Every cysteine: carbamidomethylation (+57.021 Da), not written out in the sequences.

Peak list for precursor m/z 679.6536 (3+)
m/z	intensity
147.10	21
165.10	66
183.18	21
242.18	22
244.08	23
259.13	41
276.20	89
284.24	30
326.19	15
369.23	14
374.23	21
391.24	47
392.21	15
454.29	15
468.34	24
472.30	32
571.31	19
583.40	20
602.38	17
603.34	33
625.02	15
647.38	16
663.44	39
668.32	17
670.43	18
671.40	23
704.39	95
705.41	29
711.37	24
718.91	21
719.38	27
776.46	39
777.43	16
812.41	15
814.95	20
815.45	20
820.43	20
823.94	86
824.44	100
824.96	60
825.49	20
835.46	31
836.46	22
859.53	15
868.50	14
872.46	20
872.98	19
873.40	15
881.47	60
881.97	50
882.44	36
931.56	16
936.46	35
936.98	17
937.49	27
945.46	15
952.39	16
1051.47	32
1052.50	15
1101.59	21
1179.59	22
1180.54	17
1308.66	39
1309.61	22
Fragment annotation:
m/z 147.10: y1
m/z 259.13: b2-17
m/z 276.20: b2
m/z 284.24: y2
m/z 374.23: b3-17
m/z 391.24: b3
m/z 392.21: b3 13C
m/z 454.29: y4-18
m/z 472.30: y4
m/z 583.40: b5-18
m/z 603.34: y5
m/z 704.39: y6
m/z 705.41: y6 13C
m/z 711.37: b6-18
m/z 718.91: y13^2
m/z 814.95: y15-18^2
m/z 823.94: y15^2
m/z 835.46: y7
m/z 868.50: b16-18^2
m/z 872.46: y16-18^2
m/z 881.47: y16^2
m/z 936.46: y8
m/z 945.46: y17^2
m/z 1051.47: y9
m/z 1052.50: y9 13C
m/z 1101.59: b10
m/z 1179.59: y11
m/z 1180.54: y11 13C
m/z 1308.66: y12
m/z 1309.61: y12 13C
Match: FQDPLKEGADTMTMSTHK
Est. probability: 99%
Modifications: none
Formula: C86H137N23O30S2
Calculated monoisotopic mass: 2035.9343 Da
Share of listed intensity explained: 52%
Bond coverage: 14 of 17
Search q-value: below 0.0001
Taxon: Nitrosopumilus maritimus
Neutral mass: 2035.939 Da
Order taken from the database: P4-L5, G8-A9, S15-T16

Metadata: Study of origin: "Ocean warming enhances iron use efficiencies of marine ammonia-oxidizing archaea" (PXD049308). Source organism: Nitrosopumilus maritimus SCM1. Recorded for this sample: strain: SCM1; material: whole cells; medium: trace metal clean medium with 1 mM ammonia. Proteins were digested with trypsin. The mass spectrometer was Orbitrap Fusion. MS2 resolution: low (0.5 m/z tolerance).